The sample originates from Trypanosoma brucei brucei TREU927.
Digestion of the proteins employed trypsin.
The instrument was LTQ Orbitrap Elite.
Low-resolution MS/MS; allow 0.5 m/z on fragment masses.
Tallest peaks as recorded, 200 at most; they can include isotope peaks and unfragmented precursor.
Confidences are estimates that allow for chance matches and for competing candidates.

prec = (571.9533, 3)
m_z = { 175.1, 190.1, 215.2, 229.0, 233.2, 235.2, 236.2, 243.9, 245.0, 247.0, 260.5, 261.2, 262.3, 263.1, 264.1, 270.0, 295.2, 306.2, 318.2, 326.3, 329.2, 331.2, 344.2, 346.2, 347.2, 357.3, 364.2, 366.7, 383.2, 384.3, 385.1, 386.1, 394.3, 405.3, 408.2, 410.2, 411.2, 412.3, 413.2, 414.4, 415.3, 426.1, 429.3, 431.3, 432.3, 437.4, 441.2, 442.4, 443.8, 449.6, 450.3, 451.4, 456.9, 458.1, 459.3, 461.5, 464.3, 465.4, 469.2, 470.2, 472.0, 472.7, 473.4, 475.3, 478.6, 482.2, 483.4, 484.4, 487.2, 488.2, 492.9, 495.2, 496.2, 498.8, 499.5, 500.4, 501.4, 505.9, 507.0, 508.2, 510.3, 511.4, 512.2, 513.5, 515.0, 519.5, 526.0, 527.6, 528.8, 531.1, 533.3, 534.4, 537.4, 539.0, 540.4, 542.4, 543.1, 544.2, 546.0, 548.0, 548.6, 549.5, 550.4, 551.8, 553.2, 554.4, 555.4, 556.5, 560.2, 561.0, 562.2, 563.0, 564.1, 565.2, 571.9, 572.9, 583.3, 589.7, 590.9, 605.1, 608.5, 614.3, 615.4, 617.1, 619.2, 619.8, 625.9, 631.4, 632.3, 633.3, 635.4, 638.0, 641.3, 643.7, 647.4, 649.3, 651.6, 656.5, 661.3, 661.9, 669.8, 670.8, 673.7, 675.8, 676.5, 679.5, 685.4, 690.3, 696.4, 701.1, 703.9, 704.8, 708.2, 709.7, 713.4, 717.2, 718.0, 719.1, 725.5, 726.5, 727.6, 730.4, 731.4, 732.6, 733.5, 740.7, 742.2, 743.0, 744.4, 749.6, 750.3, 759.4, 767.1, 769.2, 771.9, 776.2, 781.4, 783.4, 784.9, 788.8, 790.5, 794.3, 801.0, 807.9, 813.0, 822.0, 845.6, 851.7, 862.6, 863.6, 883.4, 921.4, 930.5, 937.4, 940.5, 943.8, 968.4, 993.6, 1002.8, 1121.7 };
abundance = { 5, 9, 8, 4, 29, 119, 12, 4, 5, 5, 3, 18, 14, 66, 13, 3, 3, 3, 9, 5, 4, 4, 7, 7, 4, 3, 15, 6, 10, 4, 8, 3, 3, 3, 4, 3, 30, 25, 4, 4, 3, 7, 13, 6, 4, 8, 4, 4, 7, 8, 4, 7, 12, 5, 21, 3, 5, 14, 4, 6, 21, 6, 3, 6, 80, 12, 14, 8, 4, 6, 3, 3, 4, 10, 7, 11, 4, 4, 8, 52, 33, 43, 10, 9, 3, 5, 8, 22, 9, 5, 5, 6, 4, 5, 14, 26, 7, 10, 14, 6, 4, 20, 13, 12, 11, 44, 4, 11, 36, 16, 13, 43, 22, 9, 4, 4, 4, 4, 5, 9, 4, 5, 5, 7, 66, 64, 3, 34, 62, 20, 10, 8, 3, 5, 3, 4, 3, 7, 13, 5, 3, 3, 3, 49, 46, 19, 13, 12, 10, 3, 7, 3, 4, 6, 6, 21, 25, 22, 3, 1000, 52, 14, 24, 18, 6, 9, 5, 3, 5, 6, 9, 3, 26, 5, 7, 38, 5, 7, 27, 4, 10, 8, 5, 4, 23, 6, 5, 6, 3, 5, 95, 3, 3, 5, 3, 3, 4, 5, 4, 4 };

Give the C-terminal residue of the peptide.
Lysine, K.

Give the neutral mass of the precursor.
Take the m/z, subtract 1.00728, multiply what remains by 3, and you get 1712.838 Da.

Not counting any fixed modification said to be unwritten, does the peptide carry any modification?
Nope.

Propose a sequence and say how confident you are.
* YVTLSAIDFDRDGNK - high, 99%

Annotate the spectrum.
619.2 (y11(2+)), 675.8 (y12(2+)), 726.5 (y13(2+)), 263.1 (b2), 459.3 (b4-H2O), 554.4 (b10-H2O(2+)), 632.3 (b11-H2O(2+)), 235.2 (a2)

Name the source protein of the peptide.
Uncharacterized protein (Tb08.5H5.370, Q57UK0), residues 129 to 143.

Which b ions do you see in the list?
b2.